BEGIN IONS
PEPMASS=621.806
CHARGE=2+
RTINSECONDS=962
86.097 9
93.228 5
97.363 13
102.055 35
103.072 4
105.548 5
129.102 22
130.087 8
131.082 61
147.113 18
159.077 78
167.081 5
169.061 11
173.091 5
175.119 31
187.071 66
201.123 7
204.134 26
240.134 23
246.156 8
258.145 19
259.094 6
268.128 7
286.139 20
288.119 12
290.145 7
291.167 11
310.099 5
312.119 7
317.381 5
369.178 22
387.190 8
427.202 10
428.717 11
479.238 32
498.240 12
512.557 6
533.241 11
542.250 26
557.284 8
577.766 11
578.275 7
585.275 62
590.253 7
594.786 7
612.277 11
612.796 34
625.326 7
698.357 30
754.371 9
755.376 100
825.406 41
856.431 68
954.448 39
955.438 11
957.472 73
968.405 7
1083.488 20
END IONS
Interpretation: EGVTTGISAHDR 0.99
PTMs: none | Calculated mass: 1241.6000 Da | Explained intensity: 62% | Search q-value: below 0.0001 | Order not shown by the fragments: none
Peak identities:
m/z 175.119: y1 +R
m/z 290.145: y2 +D
m/z 427.202: y3 +H
m/z 498.240: y4 +A
m/z 585.275: y5 +S
m/z 698.357: y6 +I
m/z 755.376: y7 +G
m/z 856.431: y8 +T
m/z 428.717: y8^2+
m/z 957.472: y9 +T
m/z 479.238: y9^2+
m/z 557.284: y11^2+ +GV
m/z 187.071: b2 +EG
m/z 286.139: b3 +V
m/z 387.190: b4 +T
m/z 169.061: b2-H2O
m/z 268.128: b3-H2O
m/z 369.178: b4-H2O
m/z 102.055: a1
m/z 159.077: a2
m/z 258.145: a3
m/z 612.796: parent-H2O^2+
m/z 201.123: int VT
m/z 86.097: Imm-L/I

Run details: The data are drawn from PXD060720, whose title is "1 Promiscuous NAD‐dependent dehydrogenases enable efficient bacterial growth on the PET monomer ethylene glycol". Species sampled: Paracoccus denitrificans SD1. The sample: material: cells. Peptides were generated by digestion with trypsin. Instrument: Orbitrap Exploris 480, HCD.